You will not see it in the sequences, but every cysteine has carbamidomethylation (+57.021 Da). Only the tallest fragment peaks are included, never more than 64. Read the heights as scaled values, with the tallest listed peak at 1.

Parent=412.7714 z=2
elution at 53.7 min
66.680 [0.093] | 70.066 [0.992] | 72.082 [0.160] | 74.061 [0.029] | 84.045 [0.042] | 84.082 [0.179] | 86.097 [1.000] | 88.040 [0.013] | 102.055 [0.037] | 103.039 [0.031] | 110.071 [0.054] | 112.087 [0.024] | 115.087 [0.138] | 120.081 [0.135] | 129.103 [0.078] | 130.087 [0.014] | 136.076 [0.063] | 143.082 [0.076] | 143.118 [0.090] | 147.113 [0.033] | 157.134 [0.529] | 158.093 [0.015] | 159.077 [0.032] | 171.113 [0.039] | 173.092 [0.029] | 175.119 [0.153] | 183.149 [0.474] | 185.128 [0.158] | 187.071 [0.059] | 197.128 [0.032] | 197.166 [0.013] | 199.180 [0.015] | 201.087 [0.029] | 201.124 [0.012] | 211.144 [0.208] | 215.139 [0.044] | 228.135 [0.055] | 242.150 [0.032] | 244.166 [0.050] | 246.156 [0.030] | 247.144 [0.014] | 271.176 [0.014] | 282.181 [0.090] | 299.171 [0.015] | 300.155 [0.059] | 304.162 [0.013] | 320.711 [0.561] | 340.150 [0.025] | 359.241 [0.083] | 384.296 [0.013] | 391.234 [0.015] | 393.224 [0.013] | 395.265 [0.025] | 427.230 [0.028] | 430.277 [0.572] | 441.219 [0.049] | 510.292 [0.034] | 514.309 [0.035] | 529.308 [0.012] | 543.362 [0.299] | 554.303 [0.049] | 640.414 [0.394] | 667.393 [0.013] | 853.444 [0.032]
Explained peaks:
70.066 → imm. P
86.097 → imm. L/I
112.087 → imm. R-NH3
157.134 → a(2)
158.093 → y(1)-NH3
175.119 → y(1)
183.149 → LP-CO internal
185.128 → b(2)
211.144 → LP internal
246.156 → y(2)
282.181 → b(3)
320.711 → y(6)++
359.241 → y(3)
395.265 → b(4)
430.277 → y(4)
543.362 → y(5)
640.414 → y(6)
Ranked matches:
#1 ALPLALAR: 0.70
#2 AIPIALAR: 0.30

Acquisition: This sample is of Myxococcus xanthus DK 1622 origin. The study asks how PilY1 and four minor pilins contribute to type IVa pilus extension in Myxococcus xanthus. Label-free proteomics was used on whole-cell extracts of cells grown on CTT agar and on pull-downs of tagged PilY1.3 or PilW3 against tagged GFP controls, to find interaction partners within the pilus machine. Recorded for this sample: strain: DK1622 derivative. The sample was digested using trypsin. Tandem mass spectra were obtained on Q Exactive.